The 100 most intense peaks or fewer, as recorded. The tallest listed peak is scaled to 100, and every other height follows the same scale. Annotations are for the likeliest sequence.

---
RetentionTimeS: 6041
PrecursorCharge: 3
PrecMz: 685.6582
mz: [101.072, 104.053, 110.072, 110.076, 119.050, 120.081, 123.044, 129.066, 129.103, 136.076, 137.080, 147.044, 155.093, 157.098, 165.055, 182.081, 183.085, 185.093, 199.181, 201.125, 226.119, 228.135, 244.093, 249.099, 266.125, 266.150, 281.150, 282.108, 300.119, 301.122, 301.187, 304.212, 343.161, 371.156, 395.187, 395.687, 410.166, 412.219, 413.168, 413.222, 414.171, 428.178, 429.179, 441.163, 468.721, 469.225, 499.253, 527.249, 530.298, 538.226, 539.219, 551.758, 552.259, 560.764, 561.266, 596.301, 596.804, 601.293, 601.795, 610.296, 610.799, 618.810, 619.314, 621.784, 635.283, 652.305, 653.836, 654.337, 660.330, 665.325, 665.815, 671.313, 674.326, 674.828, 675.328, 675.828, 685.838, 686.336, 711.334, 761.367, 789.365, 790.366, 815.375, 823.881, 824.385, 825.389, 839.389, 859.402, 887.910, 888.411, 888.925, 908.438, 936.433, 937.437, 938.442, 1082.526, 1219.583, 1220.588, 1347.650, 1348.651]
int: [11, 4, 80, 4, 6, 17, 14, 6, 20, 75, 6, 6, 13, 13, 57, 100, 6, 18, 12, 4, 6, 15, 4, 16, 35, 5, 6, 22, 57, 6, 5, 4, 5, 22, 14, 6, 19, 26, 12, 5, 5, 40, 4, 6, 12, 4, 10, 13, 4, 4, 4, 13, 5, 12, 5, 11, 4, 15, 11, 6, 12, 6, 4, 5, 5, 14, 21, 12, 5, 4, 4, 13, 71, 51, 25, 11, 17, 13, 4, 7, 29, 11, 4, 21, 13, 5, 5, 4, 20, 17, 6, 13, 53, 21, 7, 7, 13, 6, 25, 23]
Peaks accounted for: 101.072 immonium Q, 110.072 immonium H, 120.081 immonium F, 129.066 int AG, 129.103 int GV-CO, 136.076 immonium Y, 137.080 immonium Y isotope, 157.098 int GV, 182.081 y(1)+, 183.085 y(1)+ isotope, 185.093 int PS, 226.119 int QP, 228.135 int VQ, 244.093 int DAG, 249.099 b(2)-NH3+, 266.125 b(2)+, 281.150 y(2)+, 282.108 int PSD-H2O, 300.119 int PSD, 301.122 int PSD isotope, 343.161 int DAGV, 371.156 int PSDA, 395.187 b(7)++, 395.687 b(7)++ isotope, 412.219 int PSVQ, 413.222 int PSVQ isotope, 428.178 int QPSD, 429.179 int QPSD isotope, 468.721 b(8)++, 469.225 b(8)++ isotope, 527.249 int PSDAGV, 539.219 b(5)+, 551.758 b(10)-H2O++, 552.259 b(10)-H2O++ isotope, 560.764 b(10)++, 561.266 b(10)++ isotope, 596.301 int PSVQPS, 601.293 b(11)-H2O++, 601.795 b(11)-H2O++ isotope, 610.296 b(11)++, 635.283 b(6)-NH3+, 652.305 b(6)+, 665.325 b(12)-H2O++, 665.815 b(12)-NH3++, 674.326 b(12)++, 674.828 b(12)++ isotope, 675.328 b(12)++ 2nd isotope, 675.828 b(12)++ 3rd isotope, 761.367 a(7)+, 789.365 b(7)+, 790.366 b(7)+ isotope, 815.375 b(15)-NH3++, 823.881 b(15)++, 824.385 b(15)++ isotope, 859.402 b(16)++, 887.910 b(17)++, 888.411 b(17)++ isotope, 908.438 a(8)+, 936.433 b(8)+, 937.437 b(8)+ isotope, 938.442 b(8)+ 2nd isotope, 1219.583 b(11)+, 1220.588 b(11)+ isotope, 1347.650 b(12)+, 1348.651 b(12)+ isotope
Best match: HQGSELHFPSVQPSDAGVY
Certainty: near certain
Mods: none
Molecular formula: C91H131N25O30
Monoisotopic mass: 2053.9494 Da
Mass error: +1.7 ppm
Matched intensity: 79%
Bonds covered: 12 of 18
Precursor neutral mass: 2053.953 Da
Termini: one end was not made by the enzyme
Stretches of unproven order: H1-Q2, G3-E5, P9-S10, P13-D15

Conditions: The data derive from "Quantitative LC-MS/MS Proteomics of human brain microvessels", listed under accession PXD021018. Sampled organism(s): Homo sapiens. Protease: trypsin. Instrument: Q Exactive HF (fragmentation by HCD).